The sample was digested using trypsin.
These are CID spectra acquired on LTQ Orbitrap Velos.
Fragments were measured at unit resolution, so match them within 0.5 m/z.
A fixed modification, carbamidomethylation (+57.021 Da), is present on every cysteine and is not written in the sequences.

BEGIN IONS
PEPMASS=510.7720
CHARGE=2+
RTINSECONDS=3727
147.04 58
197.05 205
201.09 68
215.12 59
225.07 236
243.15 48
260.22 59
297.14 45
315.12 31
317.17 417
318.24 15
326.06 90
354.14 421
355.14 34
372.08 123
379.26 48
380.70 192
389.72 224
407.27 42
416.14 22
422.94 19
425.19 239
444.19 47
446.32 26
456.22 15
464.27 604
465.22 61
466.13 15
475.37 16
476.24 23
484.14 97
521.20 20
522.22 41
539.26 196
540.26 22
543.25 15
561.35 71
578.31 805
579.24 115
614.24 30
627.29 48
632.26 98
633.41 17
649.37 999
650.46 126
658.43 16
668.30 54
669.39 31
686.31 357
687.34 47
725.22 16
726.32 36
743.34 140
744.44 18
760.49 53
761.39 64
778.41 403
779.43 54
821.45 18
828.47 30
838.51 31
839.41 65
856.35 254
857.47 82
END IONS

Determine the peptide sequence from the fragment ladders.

Precursor record: m/z 510.7720 | charge 2+ | neutral mass 1019.529 Da.

y series, reading in from the C-terminus, initial value water plus a proton (19.018):
y1 147.04: +128.02 = K/Q
y2 260.22: +113.18 = L/I
y3 317.17: +56.95 = G
y4 464.27: +147.10 = F
y5 578.31: +114.04 = N
y6 649.37: +71.06 = A
y7 778.41: +129.04 = E
Difference between MH+ and the last y ion: 242.13 = a gap consistent with E + L/I, or K/Q + N

Partial sequence: [242.13 Da]EANFGL(K/Q). Leu and Ile weigh the same, so both are written L.

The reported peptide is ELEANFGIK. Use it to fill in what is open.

EL weighs 242.127, for the gap of 242.13.
Peptide mass: 1019.529 Da (calculated).

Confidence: 0.99
Assigned peaks: 649.37 = y6; 578.31 = y5; 464.27 = y4; 354.14 = b3-H2O; 317.17 = y3; 778.41 = y7; 686.31 = b6-H2O; 856.35 = b8-H2O; 425.19 = b4-H2O; 225.07 = b2-H2O; 389.72 = y7++; 539.26 = b5-H2O; 380.70 = y7-H2O++; 743.34 = b7-H2O; 650.46 = y6 M+1; 372.08 = b3; 579.24 = y5 M+1; 632.26 = y6-NH3; 857.47 = b8-H2O M+1; 561.35 = y5-NH3; 465.22 = y4 M+1; 215.12 = a2; 260.22 = y2; 147.04 = y1; 779.43 = y7 M+1; 633.41 = y6-NH3 M+1